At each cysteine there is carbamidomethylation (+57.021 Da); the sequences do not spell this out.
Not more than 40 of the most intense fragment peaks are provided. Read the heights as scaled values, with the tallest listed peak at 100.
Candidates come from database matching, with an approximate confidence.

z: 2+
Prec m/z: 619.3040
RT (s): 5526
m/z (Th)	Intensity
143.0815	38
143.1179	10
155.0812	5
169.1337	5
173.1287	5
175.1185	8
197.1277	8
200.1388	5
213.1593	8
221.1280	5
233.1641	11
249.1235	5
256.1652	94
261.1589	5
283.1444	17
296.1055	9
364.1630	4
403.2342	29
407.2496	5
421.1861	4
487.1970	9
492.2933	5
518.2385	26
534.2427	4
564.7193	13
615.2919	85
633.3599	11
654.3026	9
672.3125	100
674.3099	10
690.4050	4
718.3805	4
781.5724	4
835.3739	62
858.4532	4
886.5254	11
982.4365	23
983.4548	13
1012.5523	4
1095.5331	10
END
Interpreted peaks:
* 364.1630 = y3
* 421.1861 = y4
* 518.2385 = y5
* 615.2919 = y6
* 672.3125 = y7
* 835.3739 = y8
* 982.4365 = y9
* 1095.5331 = y10
* 143.0815 = b1
* 256.1652 = b2
* 403.2342 = b3
* 155.0812 = int(GP)
* 233.1641 = int(LF-CO)
* 261.1589 = int(LF)
Interpretation: (+43.01)-VLFYGPPGCGK, probability 99%
Modified residues: carbamylation on the N-terminus
Calculated monoisotopic mass: 1236.5961 Da
Error: -2.2 ppm
Bonds covered: 8 of 10
Protein: Transitional endoplasmic reticulum ATPase (VCP, P55072)
Position in protein: 514-524
Order not fixed by the main ion series: C9-K11

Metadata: The biological material was derived from Homo sapiens. The spectra were recorded with HCD fragmentation.